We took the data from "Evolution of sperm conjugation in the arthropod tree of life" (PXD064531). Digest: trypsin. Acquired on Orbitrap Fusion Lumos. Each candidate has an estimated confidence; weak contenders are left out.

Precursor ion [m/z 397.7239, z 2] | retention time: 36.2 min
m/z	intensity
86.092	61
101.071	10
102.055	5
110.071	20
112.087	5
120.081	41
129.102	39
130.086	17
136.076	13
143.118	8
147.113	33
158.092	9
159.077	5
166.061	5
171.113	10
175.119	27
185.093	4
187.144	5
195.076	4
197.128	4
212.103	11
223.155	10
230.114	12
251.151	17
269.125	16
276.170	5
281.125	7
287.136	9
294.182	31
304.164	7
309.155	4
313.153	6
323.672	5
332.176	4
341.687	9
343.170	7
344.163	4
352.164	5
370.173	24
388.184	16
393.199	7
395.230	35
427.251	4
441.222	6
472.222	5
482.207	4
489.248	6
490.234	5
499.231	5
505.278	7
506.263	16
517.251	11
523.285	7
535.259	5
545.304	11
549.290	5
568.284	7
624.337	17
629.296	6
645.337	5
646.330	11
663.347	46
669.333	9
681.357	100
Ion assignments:
y1 +K	147.113
y2 +F	294.182
y3 +T	395.230
y4 +Q	523.285
y5 +T	624.337
y6 +G	681.357
b2 +IG	171.113
y1-H2O	129.102
y1-NH3	130.086
y2-H2O	276.170
y4-H2O	505.278
y4-NH3	506.263
y6-H2O	663.347
y6-H2O²⁺	332.176
a2	143.118
int(GT)	159.077
int(TQ-H2O)	212.103
int(TQ)	230.114
int(GTQ-H2O)	269.125
int(GTQ)	287.136
int(GTQT)	388.184
immonium Q	101.071
immonium F	120.081
ID: IGTQTFK
Probability correct: 0.99
Mods: none
Calculated mass: 793.4334 Da
Mass error: -0.2 ppm
Cleavages seen: 6 of 6
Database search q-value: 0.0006
Measured neutral mass: 793.433 Da
Order not fixed by the main ion series: none